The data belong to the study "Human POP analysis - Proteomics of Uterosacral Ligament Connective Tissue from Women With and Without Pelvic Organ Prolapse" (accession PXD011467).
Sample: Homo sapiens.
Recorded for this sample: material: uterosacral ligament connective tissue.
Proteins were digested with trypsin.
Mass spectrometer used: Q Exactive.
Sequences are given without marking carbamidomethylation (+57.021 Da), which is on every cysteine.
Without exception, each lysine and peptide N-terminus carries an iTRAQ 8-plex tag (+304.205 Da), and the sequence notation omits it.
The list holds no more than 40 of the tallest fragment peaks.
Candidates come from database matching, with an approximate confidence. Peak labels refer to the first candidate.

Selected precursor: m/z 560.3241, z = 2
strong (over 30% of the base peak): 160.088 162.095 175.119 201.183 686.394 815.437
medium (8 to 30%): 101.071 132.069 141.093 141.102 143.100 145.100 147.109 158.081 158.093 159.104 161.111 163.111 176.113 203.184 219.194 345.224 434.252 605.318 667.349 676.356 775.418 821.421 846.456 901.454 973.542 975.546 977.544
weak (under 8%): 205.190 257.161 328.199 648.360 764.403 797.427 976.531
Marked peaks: 158.093 [y1-NH3]; 175.119 [y1]; 257.161 [y2-NH3]; 328.199 [y3-NH3]; 345.224 [y3]; 434.252 [b1]; 605.318 [b3]; 648.360 [a4]; 676.356 [b4]; 686.394 [y7]; 775.418 [b5]; 846.456 [b6]
Rank 1: EGNAVAVR
Certainty: near certain
Calculated monoisotopic mass: 1118.6351 Da
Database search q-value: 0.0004
From protein: Scaffold protein ILK (ILK, Q13418)
Residues: 10-17
Precursor neutral mass: 1118.634 Da